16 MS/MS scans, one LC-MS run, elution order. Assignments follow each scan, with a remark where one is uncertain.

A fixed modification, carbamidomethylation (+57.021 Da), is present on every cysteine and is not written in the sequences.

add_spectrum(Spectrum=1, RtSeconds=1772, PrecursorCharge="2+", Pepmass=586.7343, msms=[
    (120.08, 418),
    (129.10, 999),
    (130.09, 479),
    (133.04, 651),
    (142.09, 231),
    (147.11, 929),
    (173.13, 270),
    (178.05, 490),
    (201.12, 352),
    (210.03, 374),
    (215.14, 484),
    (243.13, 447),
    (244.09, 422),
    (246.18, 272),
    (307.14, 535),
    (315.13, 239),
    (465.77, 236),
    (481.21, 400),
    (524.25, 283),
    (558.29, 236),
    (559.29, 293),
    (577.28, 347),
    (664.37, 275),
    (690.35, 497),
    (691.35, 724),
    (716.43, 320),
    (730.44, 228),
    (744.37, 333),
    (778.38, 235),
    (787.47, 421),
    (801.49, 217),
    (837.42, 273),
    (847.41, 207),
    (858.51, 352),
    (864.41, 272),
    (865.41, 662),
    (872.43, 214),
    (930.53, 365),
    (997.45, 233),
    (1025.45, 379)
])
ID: ADFTDEDGM(+15.99)R
Match probability: 60%
Next best: something unlisted (40%)
Measured neutral mass: 1171.454 Da
What each peak is: 120.08 = imm F

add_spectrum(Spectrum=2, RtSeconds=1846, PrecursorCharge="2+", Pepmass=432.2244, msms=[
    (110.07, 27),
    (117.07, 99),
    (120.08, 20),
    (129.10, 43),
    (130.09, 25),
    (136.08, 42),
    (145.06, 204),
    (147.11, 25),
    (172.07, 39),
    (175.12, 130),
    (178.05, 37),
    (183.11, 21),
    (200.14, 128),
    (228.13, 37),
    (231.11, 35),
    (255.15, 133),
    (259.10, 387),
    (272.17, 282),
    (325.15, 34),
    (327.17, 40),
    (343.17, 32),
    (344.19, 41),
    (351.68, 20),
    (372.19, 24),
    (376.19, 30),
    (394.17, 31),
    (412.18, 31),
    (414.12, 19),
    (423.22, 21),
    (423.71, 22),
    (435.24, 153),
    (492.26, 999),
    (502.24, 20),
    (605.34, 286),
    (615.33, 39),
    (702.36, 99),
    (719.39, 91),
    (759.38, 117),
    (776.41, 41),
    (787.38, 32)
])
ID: SGNLGYPR
Match probability: 99%
PTMs: none; Precursor error: +5.2 ppm; Measured neutral mass: 862.434 Da
What each peak is: 117.07 = a2; 136.08 = imm Y; 145.06 = b2; 172.07 = internal GN; 175.12 = y1; 200.14 = internal NL-28; 228.13 = internal NL; 231.11 = a3; 255.15 = y2-17; 259.10 = b3; 272.17 = y2; 344.19 = a4; 351.68 = y6-17(2+); 372.19 = b4; 412.18 = b5-17; 423.22 = p-18(2+); 423.71 = p-17(2+); 435.24 = y3; 492.26 = y4; 605.34 = y5; 702.36 = y6-17; 719.39 = y6; 759.38 = y7-17; 776.41 = y7

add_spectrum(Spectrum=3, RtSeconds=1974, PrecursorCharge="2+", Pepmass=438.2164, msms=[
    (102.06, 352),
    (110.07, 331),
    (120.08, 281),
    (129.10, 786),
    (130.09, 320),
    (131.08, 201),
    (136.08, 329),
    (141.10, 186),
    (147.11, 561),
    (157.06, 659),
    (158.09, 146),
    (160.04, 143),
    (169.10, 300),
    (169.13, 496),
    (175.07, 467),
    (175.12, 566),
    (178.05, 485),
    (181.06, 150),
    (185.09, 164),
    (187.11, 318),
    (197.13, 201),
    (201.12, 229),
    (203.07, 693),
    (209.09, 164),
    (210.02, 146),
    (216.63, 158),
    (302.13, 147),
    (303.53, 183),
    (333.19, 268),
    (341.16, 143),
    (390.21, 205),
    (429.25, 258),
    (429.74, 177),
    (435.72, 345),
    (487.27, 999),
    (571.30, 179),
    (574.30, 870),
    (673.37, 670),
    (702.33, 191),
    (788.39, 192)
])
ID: SDVSPGWK
Match probability: 99%
PTMs: none; Precursor error: -0.3 ppm; Measured neutral mass: 874.418 Da
What each peak is: 129.10 = y1-18; 130.09 = y1-17; 147.11 = y1; 175.07 = a2; 203.07 = b2; 302.13 = b3; 333.19 = y2; 341.16 = internal PGW; 390.21 = y3; 487.27 = y4; 574.30 = y5; 673.37 = y6; 788.39 = y7

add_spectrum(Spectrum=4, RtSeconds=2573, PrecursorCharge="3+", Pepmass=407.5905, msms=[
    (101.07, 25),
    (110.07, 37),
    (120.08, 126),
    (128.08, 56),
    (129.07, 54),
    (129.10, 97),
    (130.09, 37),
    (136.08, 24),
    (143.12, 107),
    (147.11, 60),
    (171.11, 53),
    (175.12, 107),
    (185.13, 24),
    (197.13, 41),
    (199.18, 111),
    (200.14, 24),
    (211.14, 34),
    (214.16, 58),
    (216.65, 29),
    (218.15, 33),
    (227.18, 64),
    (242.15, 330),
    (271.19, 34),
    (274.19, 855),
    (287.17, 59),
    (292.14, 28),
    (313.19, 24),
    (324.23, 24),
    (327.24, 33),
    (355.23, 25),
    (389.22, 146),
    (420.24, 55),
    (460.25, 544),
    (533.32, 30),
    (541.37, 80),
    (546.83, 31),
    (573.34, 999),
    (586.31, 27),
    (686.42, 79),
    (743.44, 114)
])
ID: KPGHIFPLIAK
Match probability: 90%
PTMs: none; Precursor error: +4.5 ppm; Measured neutral mass: 1219.750 Da
What each peak is: 110.07 = imm H; 120.08 = imm F; 129.10 = y1-18; 130.09 = y1-17; 147.11 = y1; 200.14 = y2-18; 218.15 = y2; 271.19 = y5(2+); 420.24 = b4; 533.32 = b5; 541.37 = y5; 546.83 = y10(2+)

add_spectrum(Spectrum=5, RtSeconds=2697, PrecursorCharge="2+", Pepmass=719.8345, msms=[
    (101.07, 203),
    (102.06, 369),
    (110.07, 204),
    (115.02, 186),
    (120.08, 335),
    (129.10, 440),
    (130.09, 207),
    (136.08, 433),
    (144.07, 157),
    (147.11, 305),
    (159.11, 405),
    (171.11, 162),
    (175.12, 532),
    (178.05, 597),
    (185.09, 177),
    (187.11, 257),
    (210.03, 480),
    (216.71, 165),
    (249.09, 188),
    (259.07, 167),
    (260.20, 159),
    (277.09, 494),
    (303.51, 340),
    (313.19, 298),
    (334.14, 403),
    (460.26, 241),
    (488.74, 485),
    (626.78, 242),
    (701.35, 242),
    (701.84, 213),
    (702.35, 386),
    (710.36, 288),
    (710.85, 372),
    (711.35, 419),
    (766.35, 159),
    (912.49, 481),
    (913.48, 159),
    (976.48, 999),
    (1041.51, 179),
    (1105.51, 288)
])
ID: SVM(+15.99)EPLM(+15.99)ELSDR
Match probability: 90%
PTMs: oxidation on M3 and oxidation on M7; Precursor error: +4.5 ppm; Measured neutral mass: 1437.654 Da
What each peak is: 102.06 = imm E; 159.11 = a2; 175.12 = y1; 187.11 = b2; 334.14 = b3; 488.74 = y8(2+); 626.78 = y10(2+); 766.35 = y6; 976.48 = y8; 1105.51 = y9

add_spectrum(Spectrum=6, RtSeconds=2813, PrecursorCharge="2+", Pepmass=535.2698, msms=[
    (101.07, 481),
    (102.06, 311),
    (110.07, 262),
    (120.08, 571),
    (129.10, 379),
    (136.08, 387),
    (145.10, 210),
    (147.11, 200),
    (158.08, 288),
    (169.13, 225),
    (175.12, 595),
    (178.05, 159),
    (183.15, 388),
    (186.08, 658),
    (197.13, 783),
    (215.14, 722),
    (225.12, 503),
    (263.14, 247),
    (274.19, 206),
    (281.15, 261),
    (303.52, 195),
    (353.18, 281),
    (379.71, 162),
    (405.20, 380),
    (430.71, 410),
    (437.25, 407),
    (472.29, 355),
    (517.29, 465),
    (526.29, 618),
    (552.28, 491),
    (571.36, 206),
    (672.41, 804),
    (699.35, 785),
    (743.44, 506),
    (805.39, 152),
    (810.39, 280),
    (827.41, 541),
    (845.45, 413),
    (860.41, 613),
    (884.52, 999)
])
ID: EIQFDYVR
Match probability: 99%
PTMs: none; Precursor error: +1.0 ppm; Measured neutral mass: 1068.525 Da
What each peak is: 101.07 = imm Q; 102.06 = a1; 120.08 = imm F; 136.08 = imm Y; 175.12 = y1; 215.14 = a2; 225.12 = b2-18; 274.19 = y2; 353.18 = b3-18; 405.20 = y6-18(2+); 437.25 = y3; 552.28 = y4; 699.35 = y5; 810.39 = y6-17; 827.41 = y6

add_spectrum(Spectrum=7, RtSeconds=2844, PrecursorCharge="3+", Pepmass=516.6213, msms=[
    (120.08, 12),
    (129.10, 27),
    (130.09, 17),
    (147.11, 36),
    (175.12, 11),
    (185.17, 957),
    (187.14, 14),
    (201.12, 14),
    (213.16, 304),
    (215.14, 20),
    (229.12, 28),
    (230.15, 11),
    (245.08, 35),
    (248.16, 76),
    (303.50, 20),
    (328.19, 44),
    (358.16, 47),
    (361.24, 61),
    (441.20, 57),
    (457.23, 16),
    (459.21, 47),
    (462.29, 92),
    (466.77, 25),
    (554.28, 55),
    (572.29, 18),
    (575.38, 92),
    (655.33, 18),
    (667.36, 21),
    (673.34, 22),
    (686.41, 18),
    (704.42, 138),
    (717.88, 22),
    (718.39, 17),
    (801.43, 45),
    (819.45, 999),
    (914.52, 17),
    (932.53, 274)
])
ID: ITDFLAEKADVVAR
Match probability: 60%
Next best: TIDELVQVADAFVK (5%); something unlisted (35%)
More than one sequence is compatible with the scan.
Measured neutral mass: 1546.842 Da
What each peak is, assuming the first: 120.08 = imm F; 175.12 = y1; 187.14 = a2; 215.14 = b2; 667.36 = y12(2+); 717.88 = y13(2+)

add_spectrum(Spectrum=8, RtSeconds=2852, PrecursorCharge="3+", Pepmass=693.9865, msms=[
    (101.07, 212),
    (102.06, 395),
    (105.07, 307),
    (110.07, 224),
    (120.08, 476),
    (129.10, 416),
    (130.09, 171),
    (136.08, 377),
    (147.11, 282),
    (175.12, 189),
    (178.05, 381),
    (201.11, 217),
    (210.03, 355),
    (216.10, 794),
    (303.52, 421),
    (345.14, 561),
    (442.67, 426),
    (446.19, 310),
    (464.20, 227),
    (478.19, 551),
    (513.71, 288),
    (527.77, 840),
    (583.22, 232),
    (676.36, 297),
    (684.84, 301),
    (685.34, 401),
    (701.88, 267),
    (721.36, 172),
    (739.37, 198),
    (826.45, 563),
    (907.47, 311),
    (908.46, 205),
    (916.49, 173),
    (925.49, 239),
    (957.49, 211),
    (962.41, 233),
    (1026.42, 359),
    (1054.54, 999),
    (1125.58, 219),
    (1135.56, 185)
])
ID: SGHPGM(+15.99)PM(+15.99)GAAPMGYQLFAK
Match probability: 90%
PTMs: oxidation on M6 and oxidation on M8; Precursor error: +0.0 ppm; Measured neutral mass: 2078.938 Da
What each peak is: 101.07 = imm Q; 110.07 = imm H; 120.08 = imm F; 129.10 = y1-18; 130.09 = y1-17; 136.08 = imm Y; 147.11 = y1; 442.67 = b9(2+); 478.19 = b10(2+); 513.71 = b11(2+); 527.77 = y9(2+); 583.22 = b6; 826.45 = y7; 957.49 = y8; 962.41 = b11-64; 1026.42 = b11; 1054.54 = y9; 1125.58 = y10

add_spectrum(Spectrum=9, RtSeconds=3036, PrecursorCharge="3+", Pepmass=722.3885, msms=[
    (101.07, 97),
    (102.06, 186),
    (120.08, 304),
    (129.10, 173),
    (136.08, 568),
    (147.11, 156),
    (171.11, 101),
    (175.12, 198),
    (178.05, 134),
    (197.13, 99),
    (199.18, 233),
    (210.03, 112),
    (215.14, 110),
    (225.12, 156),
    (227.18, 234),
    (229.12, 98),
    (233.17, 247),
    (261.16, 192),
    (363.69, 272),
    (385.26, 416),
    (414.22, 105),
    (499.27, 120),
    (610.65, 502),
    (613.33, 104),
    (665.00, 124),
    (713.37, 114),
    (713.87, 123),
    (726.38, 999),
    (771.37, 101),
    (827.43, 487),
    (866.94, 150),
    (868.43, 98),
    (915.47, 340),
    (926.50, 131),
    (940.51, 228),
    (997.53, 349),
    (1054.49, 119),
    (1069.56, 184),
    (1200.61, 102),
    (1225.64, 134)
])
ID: LLAGDKNDVAVELTPEDPIR
Match probability: 90%
PTMs: none; Precursor error: +2.8 ppm; Measured neutral mass: 2164.144 Da
What each peak is: 102.06 = imm E; 171.11 = internal VA; 175.12 = y1; 197.13 = internal LT-18; 199.18 = a2; 215.14 = internal LT; 227.18 = b2; 229.12 = internal VE; 363.69 = y6(2+); 385.26 = y3; 414.22 = b8(2+); 499.27 = b10(2+); 613.33 = b12(2+); 726.38 = y6; 827.43 = b8; 926.50 = b9; 940.51 = y8; 997.53 = b10; 1069.56 = y9; 1225.64 = b12

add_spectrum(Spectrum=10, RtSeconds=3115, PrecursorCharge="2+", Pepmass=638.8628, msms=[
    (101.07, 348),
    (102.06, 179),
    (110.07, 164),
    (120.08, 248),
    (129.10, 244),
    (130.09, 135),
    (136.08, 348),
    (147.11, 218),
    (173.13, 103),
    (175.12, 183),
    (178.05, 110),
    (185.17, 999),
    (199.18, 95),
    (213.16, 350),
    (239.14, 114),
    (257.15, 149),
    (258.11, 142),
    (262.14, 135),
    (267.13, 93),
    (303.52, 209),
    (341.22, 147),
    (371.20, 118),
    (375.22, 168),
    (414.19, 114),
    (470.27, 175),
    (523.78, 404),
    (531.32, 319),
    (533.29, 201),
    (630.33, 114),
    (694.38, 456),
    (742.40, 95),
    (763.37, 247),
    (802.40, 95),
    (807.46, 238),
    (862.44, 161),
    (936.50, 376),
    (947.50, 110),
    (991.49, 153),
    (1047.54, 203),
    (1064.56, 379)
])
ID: VIQEIYGVLDK
Match probability: 99%
PTMs: none; Precursor error: +2.8 ppm; Measured neutral mass: 1275.711 Da
What each peak is: 101.07 = imm Q; 102.06 = imm E; 129.10 = y1-18; 130.09 = y1-17; 136.08 = imm Y; 147.11 = y1; 185.17 = a2; 213.16 = b2; 258.11 = internal QE; 262.14 = y2; 341.22 = b3; 371.20 = internal IQE; 375.22 = y3; 470.27 = b4; 523.78 = y9-18(2+); 531.32 = y5; 694.38 = y6; 807.46 = y7; 936.50 = y8; 1047.54 = y9-17; 1064.56 = y9

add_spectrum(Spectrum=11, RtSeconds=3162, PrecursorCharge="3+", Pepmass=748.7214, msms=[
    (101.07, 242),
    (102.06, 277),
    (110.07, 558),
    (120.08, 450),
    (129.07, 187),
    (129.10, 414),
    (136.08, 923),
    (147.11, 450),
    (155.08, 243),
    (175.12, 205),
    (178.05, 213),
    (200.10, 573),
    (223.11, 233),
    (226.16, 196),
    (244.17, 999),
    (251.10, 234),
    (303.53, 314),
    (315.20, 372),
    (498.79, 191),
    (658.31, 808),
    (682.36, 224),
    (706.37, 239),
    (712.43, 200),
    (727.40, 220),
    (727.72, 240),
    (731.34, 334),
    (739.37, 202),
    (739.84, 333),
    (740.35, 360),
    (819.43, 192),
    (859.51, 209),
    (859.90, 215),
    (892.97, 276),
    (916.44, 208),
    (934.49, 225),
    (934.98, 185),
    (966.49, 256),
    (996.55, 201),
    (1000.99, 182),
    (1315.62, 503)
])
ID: GAALM(+15.99)FSHGFNVHFGQIVAPK
Match probability: 99%
PTMs: oxidation on M5; Precursor error: +5.1 ppm; Measured neutral mass: 2243.142 Da
What each peak is: 101.07 = a2; 110.07 = imm H; 120.08 = imm F; 129.07 = b2; 129.10 = y1-18; 147.11 = y1; 200.10 = b3; 226.16 = y2-18; 244.17 = y2; 315.20 = y3; 498.79 = y9(2+); 712.43 = y7; 819.43 = y15(2+); 859.51 = y8; 892.97 = y16(2+); 966.49 = y17(2+); 996.55 = y9; 1000.99 = b19(2+)

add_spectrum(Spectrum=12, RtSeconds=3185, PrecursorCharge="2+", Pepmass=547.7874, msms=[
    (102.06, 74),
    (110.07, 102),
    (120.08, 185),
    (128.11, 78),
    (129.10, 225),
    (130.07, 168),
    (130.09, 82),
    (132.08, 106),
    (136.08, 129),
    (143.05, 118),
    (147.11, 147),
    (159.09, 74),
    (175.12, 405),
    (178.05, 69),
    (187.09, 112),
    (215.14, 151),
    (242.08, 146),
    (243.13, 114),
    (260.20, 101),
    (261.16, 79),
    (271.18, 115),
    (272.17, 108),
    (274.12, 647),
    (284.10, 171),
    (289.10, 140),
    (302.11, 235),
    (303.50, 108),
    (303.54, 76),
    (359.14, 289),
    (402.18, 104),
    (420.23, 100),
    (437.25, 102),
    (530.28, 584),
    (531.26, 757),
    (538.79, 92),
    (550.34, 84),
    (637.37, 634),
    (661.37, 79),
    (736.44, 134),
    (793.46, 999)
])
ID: DWGVSIVYR
Match probability: 99%
PTMs: none; Precursor error: +4.2 ppm; Measured neutral mass: 1093.560 Da
What each peak is: 136.08 = imm Y; 159.09 = imm W; 175.12 = y1; 274.12 = a2; 284.10 = b2-18; 302.11 = b2; 359.14 = b3; 420.23 = y3-17; 437.25 = y3; 550.34 = y4; 637.37 = y5; 736.44 = y6; 793.46 = y7

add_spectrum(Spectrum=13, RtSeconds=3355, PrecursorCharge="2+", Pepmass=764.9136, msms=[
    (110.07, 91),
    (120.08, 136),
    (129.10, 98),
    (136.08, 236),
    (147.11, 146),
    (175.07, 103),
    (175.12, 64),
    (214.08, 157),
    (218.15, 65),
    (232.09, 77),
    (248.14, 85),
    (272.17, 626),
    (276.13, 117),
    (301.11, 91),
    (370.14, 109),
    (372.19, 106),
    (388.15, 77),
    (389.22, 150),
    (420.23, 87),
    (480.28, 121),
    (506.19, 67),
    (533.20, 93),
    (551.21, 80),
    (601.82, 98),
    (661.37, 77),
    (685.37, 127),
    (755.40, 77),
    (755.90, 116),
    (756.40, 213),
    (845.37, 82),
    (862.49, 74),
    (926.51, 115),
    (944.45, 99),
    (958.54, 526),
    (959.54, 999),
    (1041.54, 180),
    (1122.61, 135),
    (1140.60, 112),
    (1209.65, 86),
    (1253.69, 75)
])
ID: QFLVDGLAGIQDPR
Match probability: 99%
PTMs: none; Precursor error: +5.3 ppm; Measured neutral mass: 1527.813 Da
What each peak is: 120.08 = imm F; 175.12 = y1; 248.14 = a2; 272.17 = y2; 276.13 = b2; 372.19 = b3-17; 389.22 = b3; 685.37 = y6; 755.40 = b7-18; 755.90 = p-18(2+); 756.40 = y7; 926.51 = y9; 1041.54 = y10; 1140.60 = y11; 1253.69 = y12
Looks chimeric with: SSGSSYPSLLQCLK/2 at m/z 763.88, with 147.11 = y1; 175.07 = b2; 232.09 = b3; 420.23 = y3; 661.37 = y5; 958.54 = y8

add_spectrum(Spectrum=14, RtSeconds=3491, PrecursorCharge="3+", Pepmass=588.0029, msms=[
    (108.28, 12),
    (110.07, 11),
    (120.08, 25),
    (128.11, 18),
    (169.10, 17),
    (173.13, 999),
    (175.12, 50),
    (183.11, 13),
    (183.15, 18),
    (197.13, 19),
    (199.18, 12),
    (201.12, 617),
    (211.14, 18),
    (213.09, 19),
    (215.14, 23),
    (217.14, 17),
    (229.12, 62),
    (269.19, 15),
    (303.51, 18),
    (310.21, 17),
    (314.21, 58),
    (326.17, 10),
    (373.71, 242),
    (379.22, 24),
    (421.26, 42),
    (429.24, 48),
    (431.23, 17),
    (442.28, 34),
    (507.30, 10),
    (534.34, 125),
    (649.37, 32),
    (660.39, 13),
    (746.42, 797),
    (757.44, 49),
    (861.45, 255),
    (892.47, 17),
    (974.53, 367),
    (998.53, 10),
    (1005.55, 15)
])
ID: MINVHPSLLPAFPGIR
Match probability: 90%
PTMs: none; Precursor error: +6.2 ppm; Measured neutral mass: 1760.987 Da
What each peak is: 110.07 = imm H; 120.08 = imm F; 175.12 = y1; 217.14 = a2; 379.22 = y7(2+); 442.28 = y4; 660.39 = y6; 757.44 = y7; 892.47 = b8; 1005.55 = b9

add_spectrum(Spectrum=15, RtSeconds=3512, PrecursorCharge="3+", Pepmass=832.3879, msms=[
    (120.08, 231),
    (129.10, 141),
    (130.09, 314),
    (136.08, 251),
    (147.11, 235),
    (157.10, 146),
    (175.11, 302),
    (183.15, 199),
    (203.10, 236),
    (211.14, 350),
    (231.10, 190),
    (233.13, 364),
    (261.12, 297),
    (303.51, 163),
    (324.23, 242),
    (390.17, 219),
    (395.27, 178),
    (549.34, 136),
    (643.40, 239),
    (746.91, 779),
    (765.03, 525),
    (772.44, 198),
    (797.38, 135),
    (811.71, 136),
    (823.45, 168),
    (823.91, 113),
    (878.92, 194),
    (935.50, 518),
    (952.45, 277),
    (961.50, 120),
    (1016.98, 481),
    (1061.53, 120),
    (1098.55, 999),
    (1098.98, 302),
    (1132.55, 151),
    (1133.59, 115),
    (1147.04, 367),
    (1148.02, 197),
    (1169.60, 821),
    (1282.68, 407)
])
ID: TTPYEFYQFWANTDDRDVVK
Match probability: 90%
PTMs: none; Precursor error: -0.9 ppm; Measured neutral mass: 2494.142 Da
What each peak is: 120.08 = imm F; 129.10 = y1-18; 130.09 = y1-17; 136.08 = imm Y; 147.11 = y1; 175.11 = a2; 203.10 = b2; 390.17 = internal PYE; 765.03 = y18(3+); 797.38 = y13(2+); 878.92 = y14(2+); 952.45 = y15(2+); 1016.98 = y16(2+); 1061.53 = y9; 1132.55 = y10; 1147.04 = y18(2+)

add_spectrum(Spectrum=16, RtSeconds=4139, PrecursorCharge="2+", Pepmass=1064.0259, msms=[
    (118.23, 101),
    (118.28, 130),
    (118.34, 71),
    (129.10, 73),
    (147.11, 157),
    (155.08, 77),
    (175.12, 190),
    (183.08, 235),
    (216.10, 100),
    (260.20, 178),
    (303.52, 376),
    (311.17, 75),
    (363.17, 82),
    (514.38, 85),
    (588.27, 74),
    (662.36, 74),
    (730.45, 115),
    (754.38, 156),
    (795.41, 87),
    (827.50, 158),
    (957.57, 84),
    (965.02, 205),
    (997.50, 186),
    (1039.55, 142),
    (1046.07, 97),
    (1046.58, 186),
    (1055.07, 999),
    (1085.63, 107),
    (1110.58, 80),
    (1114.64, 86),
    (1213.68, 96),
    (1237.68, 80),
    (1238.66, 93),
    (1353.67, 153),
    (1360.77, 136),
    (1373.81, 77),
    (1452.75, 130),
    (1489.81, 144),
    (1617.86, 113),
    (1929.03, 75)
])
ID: NTINTMVDQLSTFASEVTR
Match probability: 90%
PTMs: none; Precursor error: +2.8 ppm; Measured neutral mass: 2126.037 Da
What each peak is: 175.12 = y1; 216.10 = b2; 311.17 = b3-18; 662.36 = y6; 997.50 = y9; 1110.58 = y10; 1238.66 = y11; 1353.67 = y12; 1452.75 = y13

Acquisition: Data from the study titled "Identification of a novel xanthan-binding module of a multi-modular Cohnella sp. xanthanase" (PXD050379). The sample under study is from Cohnella sp. Recorded for this sample: strain: 56 VKM B-36720; genome: JAZDQE000000000; material: culture supernatant (secretome); extract: in-gel tryptic digest. Protein digestion was performed with trypsin. MS/MS on Q Exactive HF, fragmentation by HCD.